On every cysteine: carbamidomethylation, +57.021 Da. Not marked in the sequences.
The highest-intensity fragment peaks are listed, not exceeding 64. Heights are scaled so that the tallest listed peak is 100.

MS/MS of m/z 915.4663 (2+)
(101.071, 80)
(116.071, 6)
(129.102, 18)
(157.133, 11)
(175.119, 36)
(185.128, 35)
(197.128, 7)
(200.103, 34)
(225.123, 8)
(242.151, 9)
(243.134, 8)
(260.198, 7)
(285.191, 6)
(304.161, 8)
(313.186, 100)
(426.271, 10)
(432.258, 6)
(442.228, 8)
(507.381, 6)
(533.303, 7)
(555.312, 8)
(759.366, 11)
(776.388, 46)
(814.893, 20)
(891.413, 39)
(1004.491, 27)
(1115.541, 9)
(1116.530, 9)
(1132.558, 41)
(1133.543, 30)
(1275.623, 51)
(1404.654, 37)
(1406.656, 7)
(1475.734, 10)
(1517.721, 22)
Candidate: IAQLEE[Methyl]QLDNETKER
Assignment confidence: strong
Precursor error: +0.8 ppm; Bond coverage: 12 of 14; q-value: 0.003; Source protein: Myosin-9 (MYH9, P35579)
Marked peaks:
101.071	imm Q
157.133	a2
175.119	y1
185.128	b2
200.103	int(AQ)
225.123	int(LE-H2O)
242.151	int(QL)
243.134	int(LE)
285.191	a3
304.161	y2
313.186	b3
426.271	b4
432.258	y3
442.228	int(AQLE)
533.303	y4
555.312	b5
759.366	y12(2+)
776.388	y6
814.893	y13-NH3(2+)
891.413	y7
1004.491	y8
1115.541	y9-NH3
1132.558	y9
1275.623	y10
1404.654	y11

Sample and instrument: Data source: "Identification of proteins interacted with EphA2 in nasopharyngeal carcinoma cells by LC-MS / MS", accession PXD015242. The sample is from Homo sapiens. Recorded for this sample: strain: 5-8F nasopharyngeal carcinoma cell line; material: cell lysate; health: nasopharyngeal carcinoma; extract: anti-EphA2 co-immunoprecipitate, SDS-PAGE in-gel tryptic digest. Proteolysis: trypsin. Precursors were fragmented using HCD; instrument: Q Exactive.